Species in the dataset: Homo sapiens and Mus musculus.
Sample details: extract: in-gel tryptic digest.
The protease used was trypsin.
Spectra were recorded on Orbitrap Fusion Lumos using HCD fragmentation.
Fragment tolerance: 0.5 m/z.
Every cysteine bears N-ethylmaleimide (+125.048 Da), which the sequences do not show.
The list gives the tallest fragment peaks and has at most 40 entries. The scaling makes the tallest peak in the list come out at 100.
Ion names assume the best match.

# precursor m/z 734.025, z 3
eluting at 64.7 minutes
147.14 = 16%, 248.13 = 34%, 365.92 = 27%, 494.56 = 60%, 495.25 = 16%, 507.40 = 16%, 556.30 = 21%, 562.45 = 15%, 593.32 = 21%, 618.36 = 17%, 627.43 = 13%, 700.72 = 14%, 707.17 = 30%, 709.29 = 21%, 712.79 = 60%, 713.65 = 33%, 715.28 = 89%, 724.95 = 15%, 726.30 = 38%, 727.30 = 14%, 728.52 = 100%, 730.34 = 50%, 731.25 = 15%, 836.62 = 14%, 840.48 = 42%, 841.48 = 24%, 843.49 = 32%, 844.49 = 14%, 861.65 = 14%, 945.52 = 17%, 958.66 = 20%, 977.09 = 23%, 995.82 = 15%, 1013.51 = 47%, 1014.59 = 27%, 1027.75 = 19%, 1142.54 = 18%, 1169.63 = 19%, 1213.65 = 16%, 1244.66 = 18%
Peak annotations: no assignments
Peptide: no peptide assigned
Precursor neutral mass: 2199.053 Da